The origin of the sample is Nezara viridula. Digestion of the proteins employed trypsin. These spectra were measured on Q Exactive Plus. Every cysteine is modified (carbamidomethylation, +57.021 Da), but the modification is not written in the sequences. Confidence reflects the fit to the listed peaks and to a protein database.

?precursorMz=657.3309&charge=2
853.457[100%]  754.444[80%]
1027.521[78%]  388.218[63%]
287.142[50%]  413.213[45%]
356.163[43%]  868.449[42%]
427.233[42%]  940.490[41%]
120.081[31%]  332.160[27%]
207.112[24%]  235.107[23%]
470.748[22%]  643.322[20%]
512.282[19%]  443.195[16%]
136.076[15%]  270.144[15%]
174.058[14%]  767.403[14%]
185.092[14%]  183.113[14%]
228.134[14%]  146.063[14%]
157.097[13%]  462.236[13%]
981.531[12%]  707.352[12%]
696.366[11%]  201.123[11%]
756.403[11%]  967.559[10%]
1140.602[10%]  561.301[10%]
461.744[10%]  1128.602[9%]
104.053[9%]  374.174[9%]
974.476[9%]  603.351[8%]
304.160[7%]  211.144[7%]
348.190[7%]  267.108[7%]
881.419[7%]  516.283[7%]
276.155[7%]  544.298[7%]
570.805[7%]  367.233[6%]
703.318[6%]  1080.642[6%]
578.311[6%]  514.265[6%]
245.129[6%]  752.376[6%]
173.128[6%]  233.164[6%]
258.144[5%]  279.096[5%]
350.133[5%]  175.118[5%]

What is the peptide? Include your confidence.
(ac)-MISSPLMVHEK
Probability correct: 99%

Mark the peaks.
{"Imm-M": 104.053, "a1+": 146.063, "SP-CO internal": 157.097, "IS-CO internal": 173.128, "b1+": 174.058, "IS-H2O internal": 183.113, "SP internal": 185.092, "IS internal": 201.123, "PL internal": 211.144, "LM internal": 245.129, "y2-H2O+": 258.144, "HE internal": 267.108, "y2+": 276.155, "b2+": 287.142, "b3-H2O+": 356.163, "b3+": 374.174, "y3+": 413.213, "y7++": 427.233, "b4-H2O+": 443.195, "y8-H2O++": 461.744, "y8-NH3++": 462.236, "y8++": 470.748, "y4+": 512.282, "y9++": 514.265, "y10++": 570.805, "PLMVH internal": 578.311, "y5+": 643.322, "PLMVHE internal": 707.352, "y6+": 756.403, "y7+": 853.457, "y8+": 940.490, "y9+": 1027.521, "y10+": 1140.602}
Likely co-fragmented peptide: AYLNVPLGVPSGK (2+, m/z 657.87): b2+ 235.107, b3+ 348.190, y4+ 388.218, b5+ 561.301, y8+ 754.444, y10+ 967.559, y11+ 1080.642